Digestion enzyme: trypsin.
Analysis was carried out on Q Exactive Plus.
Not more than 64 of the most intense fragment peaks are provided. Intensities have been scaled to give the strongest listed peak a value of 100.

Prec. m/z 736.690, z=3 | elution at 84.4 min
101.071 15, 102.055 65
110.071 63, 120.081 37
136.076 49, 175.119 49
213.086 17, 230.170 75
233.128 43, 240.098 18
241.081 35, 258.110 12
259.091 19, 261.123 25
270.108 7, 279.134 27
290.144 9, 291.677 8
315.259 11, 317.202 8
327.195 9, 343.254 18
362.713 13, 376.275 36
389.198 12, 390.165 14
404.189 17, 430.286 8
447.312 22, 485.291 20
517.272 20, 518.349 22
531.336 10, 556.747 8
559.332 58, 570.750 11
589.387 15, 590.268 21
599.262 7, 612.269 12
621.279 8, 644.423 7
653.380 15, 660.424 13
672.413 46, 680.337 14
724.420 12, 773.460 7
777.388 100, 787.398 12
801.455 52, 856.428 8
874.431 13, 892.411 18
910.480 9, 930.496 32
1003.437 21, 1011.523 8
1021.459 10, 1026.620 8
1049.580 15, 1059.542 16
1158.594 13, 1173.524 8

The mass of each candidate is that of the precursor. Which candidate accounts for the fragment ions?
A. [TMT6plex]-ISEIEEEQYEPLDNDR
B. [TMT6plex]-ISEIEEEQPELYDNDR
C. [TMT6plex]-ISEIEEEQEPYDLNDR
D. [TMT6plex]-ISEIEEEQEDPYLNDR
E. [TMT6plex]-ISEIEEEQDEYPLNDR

Option D. Count the b and y ions that match: 11 for A, 11 for B, 13 for C, 16 for D and 14 for E.

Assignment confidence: 99%
Ions assigned: immonium Q 101.07, immonium E 102.06, immonium Y 136.08, y1 175.12, int DP 213.09, intact tag 230.17, int PY-28 233.13, int EQ-18 240.10, int EE-18 241.08, int EQ 258.11, int EE 259.09, int PY 261.12, y2 290.14, a1 315.26, b1 343.25, y6^2 389.20, y3 404.19, b2 430.29, y4 517.27, a3 531.34, b3 559.33, b4 672.41, y5 680.34, a5 773.46, y6 777.39, b5 801.46, y7 892.41, b6 930.50, y8 1021.46, b7 1059.54